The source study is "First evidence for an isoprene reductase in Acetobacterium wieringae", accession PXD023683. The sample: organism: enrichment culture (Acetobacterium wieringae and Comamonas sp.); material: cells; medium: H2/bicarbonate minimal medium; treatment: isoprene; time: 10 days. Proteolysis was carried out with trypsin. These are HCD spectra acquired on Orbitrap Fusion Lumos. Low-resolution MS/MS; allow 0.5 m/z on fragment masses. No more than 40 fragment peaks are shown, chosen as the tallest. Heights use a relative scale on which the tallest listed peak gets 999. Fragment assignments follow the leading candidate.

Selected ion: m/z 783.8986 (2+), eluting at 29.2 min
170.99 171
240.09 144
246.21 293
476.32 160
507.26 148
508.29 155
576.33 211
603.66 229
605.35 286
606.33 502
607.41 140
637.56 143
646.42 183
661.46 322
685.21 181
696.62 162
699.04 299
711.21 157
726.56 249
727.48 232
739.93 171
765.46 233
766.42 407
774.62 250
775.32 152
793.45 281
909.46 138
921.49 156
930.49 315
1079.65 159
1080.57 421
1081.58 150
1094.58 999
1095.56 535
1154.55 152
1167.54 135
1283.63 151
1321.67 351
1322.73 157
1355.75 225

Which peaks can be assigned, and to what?
1321.67: b12, 661.46: b12++, 930.49: y8, 699.04: y12++, 246.21: y2, 793.45: y7, 646.42: y6, 476.32: y4, 1322.73: b12 iso1, 921.49: b8, 1154.55: y10, 1283.63: y11, 637.56: b6

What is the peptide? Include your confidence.
- AVLESHHFGIDDVK [0.99]